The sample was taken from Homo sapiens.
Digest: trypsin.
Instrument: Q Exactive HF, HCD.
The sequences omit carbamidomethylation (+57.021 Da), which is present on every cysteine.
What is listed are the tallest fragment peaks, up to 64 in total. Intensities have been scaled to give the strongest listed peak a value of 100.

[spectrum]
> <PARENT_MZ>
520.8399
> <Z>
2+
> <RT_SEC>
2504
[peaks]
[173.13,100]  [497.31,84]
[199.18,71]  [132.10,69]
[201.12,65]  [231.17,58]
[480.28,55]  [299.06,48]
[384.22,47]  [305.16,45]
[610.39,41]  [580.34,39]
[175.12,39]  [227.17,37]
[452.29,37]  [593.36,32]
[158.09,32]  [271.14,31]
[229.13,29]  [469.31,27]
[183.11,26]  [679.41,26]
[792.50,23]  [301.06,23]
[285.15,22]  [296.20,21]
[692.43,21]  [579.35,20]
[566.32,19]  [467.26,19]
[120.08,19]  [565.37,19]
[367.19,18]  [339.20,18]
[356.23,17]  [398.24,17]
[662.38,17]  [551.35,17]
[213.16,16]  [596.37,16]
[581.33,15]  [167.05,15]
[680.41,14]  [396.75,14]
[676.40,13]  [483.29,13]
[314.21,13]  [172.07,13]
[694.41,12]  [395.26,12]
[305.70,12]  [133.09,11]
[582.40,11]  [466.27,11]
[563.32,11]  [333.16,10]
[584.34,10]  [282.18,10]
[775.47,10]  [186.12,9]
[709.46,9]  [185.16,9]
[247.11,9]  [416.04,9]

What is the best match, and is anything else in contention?
LLGNVLVTVL
Estimated confidence: 99%

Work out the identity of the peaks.
b5 (497.31), a2 (199.18), y1 (132.10), y2 (231.17), b5-NH3 (480.28), LGNV internal (384.22), b6 (610.39), b2 (227.17), b6-NH3 (593.36), GNV internal (271.14), a5 (469.31), b8-H2O (792.50), LGN internal (285.15), b7-NH3 (692.43), b4 (398.24), y2-H2O (213.16), y3-H2O (314.21), a6 (582.40), b7 (709.46)

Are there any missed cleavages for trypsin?
Zero.

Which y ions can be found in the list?
y1 and y2.

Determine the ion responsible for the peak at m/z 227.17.
The peak at m/z 227.17 belongs to b2, i.e. the first 2 residues (LL), charge 1+.